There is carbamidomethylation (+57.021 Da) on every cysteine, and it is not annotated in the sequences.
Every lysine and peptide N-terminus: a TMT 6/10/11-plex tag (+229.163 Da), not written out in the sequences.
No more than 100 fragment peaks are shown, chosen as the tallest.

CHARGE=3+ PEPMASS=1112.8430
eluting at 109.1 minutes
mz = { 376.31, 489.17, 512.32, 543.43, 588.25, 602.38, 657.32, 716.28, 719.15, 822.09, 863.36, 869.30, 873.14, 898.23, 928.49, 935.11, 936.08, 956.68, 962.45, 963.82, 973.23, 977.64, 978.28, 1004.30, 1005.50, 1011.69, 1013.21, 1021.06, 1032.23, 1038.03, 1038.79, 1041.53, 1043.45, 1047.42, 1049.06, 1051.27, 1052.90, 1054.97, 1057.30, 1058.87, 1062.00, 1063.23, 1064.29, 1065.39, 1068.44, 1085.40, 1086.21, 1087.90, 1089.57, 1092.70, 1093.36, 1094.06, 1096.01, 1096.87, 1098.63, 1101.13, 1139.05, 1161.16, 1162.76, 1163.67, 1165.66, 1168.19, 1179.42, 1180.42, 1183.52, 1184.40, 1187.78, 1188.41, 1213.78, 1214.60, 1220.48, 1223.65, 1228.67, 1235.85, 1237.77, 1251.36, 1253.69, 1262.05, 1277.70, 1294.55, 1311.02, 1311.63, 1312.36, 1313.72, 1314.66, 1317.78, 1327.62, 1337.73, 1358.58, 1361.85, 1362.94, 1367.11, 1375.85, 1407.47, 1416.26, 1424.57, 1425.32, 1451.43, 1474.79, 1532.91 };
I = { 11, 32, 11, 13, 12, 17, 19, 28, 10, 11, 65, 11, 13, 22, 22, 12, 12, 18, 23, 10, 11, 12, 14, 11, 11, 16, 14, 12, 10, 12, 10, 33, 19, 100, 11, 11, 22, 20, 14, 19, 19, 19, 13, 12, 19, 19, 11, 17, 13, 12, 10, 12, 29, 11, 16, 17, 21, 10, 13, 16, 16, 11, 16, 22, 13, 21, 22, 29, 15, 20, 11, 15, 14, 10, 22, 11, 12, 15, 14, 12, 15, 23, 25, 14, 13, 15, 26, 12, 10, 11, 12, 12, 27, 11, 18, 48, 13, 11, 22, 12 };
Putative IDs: {"ITVNPDSEELFS[Phospho]DNENNFVFQVANER": 0.98}
Mods: phosphorylation on S12
Calculated monoisotopic mass: 3335.5186 Da
Bond coverage: 12 of 25
Species: Homo sapiens
Observed mass: 3335.507 Da
Order taken from the database: I1-N4, P5-E9, S12-N14, N17-F18, A23-R26
Fragment ions: 489.17 = y4, 588.25 = y5 +V, 716.28 = y6 +Q, 863.36 = y7 +F, 962.45 = y8 +V, 1223.65 = y10 +NF, 1337.73 = y11 +N, 1062.00 = y17++, 657.32 = b4, 1214.60 = b9, 1327.62 = b10 +L, 1474.79 = b11 +F, 936.08 = b14++ +S[Phospho]DN, 1237.77 = b19++, 1311.02 = b20++ +F, 1424.57 = b22++ +QV, 1068.44 = b8-NH3, 1139.05 = b18-H3PO4++, 1262.05 = b20-H3PO4++, 1532.91 = b25-H3PO4++, 928.49 = a7, 1188.41 = b18++ or b19-H3PO4++

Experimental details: The sample was obtained from Homo sapiens. Recorded for this sample: strain: HEK293T; material: cells; extract: phosphopeptide enrichment (Fe-NTA); fraction: 5. Proteins were subjected to digestion with trypsin. Fragmentation was carried out by CID, with Orbitrap Fusion Lumos as the instrument. Low-resolution MS/MS; allow 0.5 m/z on fragment masses.